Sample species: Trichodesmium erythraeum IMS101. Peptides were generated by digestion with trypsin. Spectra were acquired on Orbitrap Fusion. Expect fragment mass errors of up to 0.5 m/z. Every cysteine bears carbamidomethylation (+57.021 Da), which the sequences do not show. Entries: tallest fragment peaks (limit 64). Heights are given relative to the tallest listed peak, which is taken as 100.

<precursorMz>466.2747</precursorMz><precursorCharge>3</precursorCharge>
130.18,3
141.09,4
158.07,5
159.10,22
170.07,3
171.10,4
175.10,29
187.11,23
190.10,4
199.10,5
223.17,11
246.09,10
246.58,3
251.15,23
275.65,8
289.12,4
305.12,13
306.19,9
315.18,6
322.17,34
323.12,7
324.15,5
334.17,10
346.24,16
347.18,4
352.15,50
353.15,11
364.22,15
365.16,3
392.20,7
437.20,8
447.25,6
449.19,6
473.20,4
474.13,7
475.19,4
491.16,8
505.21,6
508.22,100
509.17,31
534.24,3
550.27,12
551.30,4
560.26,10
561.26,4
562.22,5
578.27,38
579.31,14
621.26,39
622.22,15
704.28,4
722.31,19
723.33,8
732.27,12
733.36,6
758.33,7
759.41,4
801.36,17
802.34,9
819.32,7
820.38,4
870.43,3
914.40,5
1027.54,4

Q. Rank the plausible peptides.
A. TLHLLPTLWFR
Confidence: 0.99

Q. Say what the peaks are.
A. 158.07 y1-NH3; 159.10 Imm-W; 175.10 y1; 187.11 a2; 305.12 y2-NH3; 322.17 y2; 334.17 b3-H2O; 352.15 b3; 353.15 b3+i; 437.20 a4; 447.25 b4-H2O; 491.16 y3-NH3; 508.22 y3; 509.17 y3+i; 560.26 b5-H2O; 561.26 b5-H2O+i; 578.27 b5; 579.31 b5+i; 621.26 y4; 622.22 y4+i; 722.31 y5; 723.33 y5+i; 801.36 y6-H2O; 802.34 y6-H2O+i; 819.32 y6; 820.38 y6+i; 1027.54 y8-H2O

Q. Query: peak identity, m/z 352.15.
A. Assignment for m/z 352.15: b3, i.e. the first 3 residues (TLH), charge 1+.